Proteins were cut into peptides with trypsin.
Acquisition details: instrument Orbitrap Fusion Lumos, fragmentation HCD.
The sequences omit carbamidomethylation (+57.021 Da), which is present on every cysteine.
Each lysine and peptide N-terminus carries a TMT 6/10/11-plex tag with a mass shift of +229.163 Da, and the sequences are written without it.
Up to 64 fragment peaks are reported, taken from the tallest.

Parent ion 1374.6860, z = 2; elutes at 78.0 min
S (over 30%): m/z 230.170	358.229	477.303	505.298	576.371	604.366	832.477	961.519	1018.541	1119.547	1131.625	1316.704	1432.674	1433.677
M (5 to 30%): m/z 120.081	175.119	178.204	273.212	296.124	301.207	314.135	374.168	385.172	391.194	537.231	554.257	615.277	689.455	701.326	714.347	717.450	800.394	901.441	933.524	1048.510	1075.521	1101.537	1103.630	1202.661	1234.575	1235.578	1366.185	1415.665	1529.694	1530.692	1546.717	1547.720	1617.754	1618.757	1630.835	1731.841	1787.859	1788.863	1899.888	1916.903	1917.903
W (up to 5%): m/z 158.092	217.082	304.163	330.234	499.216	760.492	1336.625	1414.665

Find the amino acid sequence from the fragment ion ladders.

The precursor is at m/z 1374.6860, its charge is 2+, and its neutral mass is 2747.357 Da.

With water plus a proton (19.018) as the starting point, the y ladder from the C-terminus reads:
y1 175.119: +156.101 = R
y2 304.163: +129.044 = E
y3 391.194: +87.031 = S
y4 554.257: +163.063 = Y
y5 701.326: +147.069 = F
y6 800.394: +99.068 = V
y7 901.441: +101.047 = T
y8 1048.510: +147.069 = F
y9 1119.547: +71.037 = A
y10 1234.575: +115.028 = D
y12 1432.674: +198.099 = tentatively P + T, order unknown
y13 1546.717: +114.043 = N
y14 1617.754: +71.037 = A
y16 1787.859: +170.105 = tentatively A + V, or G + L/I, order unknown
y17 1916.903: +129.044 = E
What remains between the final y ion and the whole peptide (MH+)? 831.46 = residues not identified by this step

Take a proton (1.007) as the start and read the b series from the N-terminus:
b1 301.207: +300.200 = A with the terminal +229.16
b2 358.229: +57.022 = G
b3 505.298: +147.069 = F
b4 604.366: +99.068 = V
b5 717.450: +113.084 = L/I
b6 832.477: +115.027 = D
b7 961.519: +129.042 = E
b8 1018.541: +57.022 = G
b9 1131.625: +113.084 = L/I
b10 1202.661: +71.036 = A
b11 1316.704: +114.043 = N

Reading, N- to C-terminus: AGFVLDEGLAN[198.099 Da]DAFTVFYSER (unresolved stretches are given as masses). L is written for L/I.

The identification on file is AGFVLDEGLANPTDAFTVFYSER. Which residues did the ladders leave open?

198.099: PT, 198.100 by calculation
Whole peptide: calculated 2747.365 Da, measured 2747.357.

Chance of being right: 0.99
Ions assigned: y1 175.12; y2 304.16; y3 391.19; y4 554.26; y5 701.33; y6 800.39; y7 901.44; y8 1048.51; y9 1119.55; y10 1234.58; y12 1432.67; y13 1546.72; y14 1617.75; y16 1787.86; y17 1916.90; b1 301.21; b2 358.23; b3 505.30; b4 604.37; b5 717.45; b6 832.48; b7 961.52; b8 1018.54; b9 1131.63; b10 1202.66; b11 1316.70; y1-NH3 158.09; y3-NH3 374.17; y4-NH3 537.23; y9-H2O 1101.54; y12-H2O 1414.67; y13-NH3 1529.69; y17-NH3 1899.89; a1 273.21; a2 330.23; a3 477.30; a4 576.37; a5 689.46; a7 933.52; a9 1103.63; p-NH3++ 1366.19; internal TD 217.08; internal PTD-H2O 296.12; internal PTD 314.14; internal PTDA 385.17; imm. F 120.08; cleaved tag 230.17; y10 isotope 1235.58; y12-H2O isotope 1415.67; y12 isotope 1433.68; y13-NH3 isotope 1530.69; y13 isotope 1547.72; y14 isotope 1618.76; y16 isotope 1788.86; y17 isotope 1917.90